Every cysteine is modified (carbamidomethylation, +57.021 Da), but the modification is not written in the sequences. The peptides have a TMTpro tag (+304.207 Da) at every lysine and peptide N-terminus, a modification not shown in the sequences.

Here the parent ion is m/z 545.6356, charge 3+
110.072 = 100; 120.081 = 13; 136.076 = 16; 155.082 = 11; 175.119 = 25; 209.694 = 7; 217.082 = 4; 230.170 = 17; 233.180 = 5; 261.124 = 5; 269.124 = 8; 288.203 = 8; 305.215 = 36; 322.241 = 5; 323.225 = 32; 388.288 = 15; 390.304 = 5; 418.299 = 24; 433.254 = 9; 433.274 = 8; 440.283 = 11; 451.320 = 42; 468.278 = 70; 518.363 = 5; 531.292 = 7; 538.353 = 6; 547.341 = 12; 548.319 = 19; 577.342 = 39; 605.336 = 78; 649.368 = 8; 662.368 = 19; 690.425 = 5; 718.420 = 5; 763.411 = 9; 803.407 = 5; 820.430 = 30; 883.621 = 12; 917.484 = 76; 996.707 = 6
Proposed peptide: YHIPGNTPYIR (confidence 99%)
Elemental formula: C70[13C]7H116N18[15N]2O19; Calculated mass: 1633.8901 Da; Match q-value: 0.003; From protein: Angiotensin-converting enzyme (ACE, A0A9F3W1I9); Location: 508-518; Taxon: Python bivittatus; Observed mass: 1633.885 Da
Assignments:
m/z 110.072: immonium H
m/z 136.076: immonium Y
m/z 155.082: internal-PG
m/z 175.119: y1
m/z 261.124: internal-PY
m/z 269.124: internal-PGN
m/z 288.203: y2
m/z 305.215: whole tag
m/z 433.254: y3-H2O
m/z 440.283: a1
m/z 468.278: b1
m/z 531.292: y4-NH3
m/z 548.319: y4
m/z 577.342: a2
m/z 605.336: b2
m/z 649.368: y5
m/z 690.425: a3
m/z 718.420: b3
m/z 763.411: y6
m/z 803.407: y7-NH3
m/z 820.430: y7
m/z 917.484: y8

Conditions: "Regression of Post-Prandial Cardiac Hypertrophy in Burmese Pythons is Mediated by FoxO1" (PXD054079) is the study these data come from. The sample was sourced from Python bivittatus. The sample: material: heart ventricle tissue; mixed: pooled feeding timepoints (TMT multiplex). Enzyme used for proteolysis: trypsin. Instrument | Q Exactive HF-X. Fragments with a clear isotope pattern were recalculated as singly charged ions.